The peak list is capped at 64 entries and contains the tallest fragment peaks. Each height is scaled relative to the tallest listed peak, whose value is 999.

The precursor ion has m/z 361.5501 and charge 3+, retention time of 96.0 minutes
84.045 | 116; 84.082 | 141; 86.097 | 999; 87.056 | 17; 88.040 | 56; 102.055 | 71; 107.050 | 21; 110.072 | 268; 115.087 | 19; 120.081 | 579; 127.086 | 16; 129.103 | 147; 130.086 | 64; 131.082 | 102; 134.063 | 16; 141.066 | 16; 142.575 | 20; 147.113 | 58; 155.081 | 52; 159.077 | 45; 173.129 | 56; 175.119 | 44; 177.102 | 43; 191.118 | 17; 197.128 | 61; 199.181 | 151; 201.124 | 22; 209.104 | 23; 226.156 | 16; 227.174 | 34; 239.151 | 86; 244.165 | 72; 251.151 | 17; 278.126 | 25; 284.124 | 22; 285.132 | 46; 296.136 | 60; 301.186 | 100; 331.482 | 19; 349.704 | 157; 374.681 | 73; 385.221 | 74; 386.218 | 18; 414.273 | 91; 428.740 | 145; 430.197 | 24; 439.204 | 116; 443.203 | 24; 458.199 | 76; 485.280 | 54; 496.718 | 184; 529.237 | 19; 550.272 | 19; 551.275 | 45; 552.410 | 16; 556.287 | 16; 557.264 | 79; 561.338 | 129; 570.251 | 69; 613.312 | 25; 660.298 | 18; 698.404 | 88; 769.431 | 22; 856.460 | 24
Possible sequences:
* LLSAHFLGPK | 0.99
Modifications: none | Elemental formula: C52H83N13O12 | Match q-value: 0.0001 | Precursor neutral mass: 1081.628 Da | Order not fixed by the main ion series: none
Peak annotations:
m/z 84.082: K-NH3 immonium
m/z 86.097: L/I immonium
m/z 110.072: H immonium
m/z 120.081: F immonium
m/z 127.086: internal GP-CO
m/z 129.103: y1-H2O
m/z 130.086: y1-NH3
m/z 131.082: internal SA-CO
m/z 141.066: internal SA-H2O
m/z 147.113: y1
m/z 155.081: internal GP
m/z 159.077: internal SA
m/z 173.129: internal LS-CO
m/z 199.181: a2
m/z 201.124: internal LS
m/z 209.104: internal AH
m/z 226.156: y2-H2O
m/z 227.174: b2
m/z 244.165: y2
m/z 278.126: internal SAH-H2O
m/z 296.136: internal SAH
m/z 301.186: y3
m/z 349.704: y6++
m/z 385.221: y7++
m/z 414.273: y4
m/z 428.740: y8++
m/z 443.203: internal SAHF
m/z 485.280: y9++
m/z 561.338: y5
m/z 698.404: y6
m/z 769.431: y7
m/z 856.460: y8

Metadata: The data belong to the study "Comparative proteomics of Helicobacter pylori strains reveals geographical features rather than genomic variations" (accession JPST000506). Sample details: organism: Helicobacter pylori. Enzyme: trypsin.